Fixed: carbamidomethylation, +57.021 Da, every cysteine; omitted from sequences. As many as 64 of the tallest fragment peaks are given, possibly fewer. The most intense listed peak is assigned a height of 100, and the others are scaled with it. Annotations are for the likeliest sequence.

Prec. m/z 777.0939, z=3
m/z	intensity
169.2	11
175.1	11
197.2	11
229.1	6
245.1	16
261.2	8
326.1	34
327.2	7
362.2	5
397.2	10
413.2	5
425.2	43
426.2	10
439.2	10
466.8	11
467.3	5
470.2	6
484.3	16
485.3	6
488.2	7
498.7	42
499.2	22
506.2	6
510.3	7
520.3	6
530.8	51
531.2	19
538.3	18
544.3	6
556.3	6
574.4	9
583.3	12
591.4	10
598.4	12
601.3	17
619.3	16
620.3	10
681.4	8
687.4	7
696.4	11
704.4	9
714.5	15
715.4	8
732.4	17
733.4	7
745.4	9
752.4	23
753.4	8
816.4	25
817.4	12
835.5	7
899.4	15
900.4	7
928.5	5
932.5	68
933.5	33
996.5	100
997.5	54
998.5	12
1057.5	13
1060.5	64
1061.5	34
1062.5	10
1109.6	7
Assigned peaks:
175.1	y1
467.3	y4-NH3
484.3	y4
485.3	y4 isotope
488.2	b5-H2O
506.2	b5
520.3	b10-H2O++
530.8	y9++
591.4	a6
598.4	y5
601.3	b6-H2O
619.3	b6
704.4	a7
714.5	b7-H2O
715.4	b7-H2O isotope
732.4	b7
733.4	b7 isotope
745.4	y6
816.4	y7
817.4	y7 isotope
928.5	b9
1057.5	b10
1060.5	y9
1061.5	y9 isotope
Likeliest peptide: LGSTFLLPVEVIPM(ox)AM(ox)NPVIR
Probability correct: 99%
Other candidates: nothing close
Mods: oxidation on M14 and oxidation on M16; Share of listed intensity explained: 35%; Organism: Trichodesmium erythraeum; Observed mass: 2328.260 Da; Order taken from the database: L1-F5, P8-V9, V11-I12, P13-M14, P18-I20

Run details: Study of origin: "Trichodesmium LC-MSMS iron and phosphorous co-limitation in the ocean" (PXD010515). The biological source of the sample is Trichodesmium erythraeum IMS101. Experimental condition: strain: IMS101. The digesting enzyme was trypsin. Mass spectrometer: Orbitrap Fusion. MS2 resolution: low (0.5 m/z tolerance).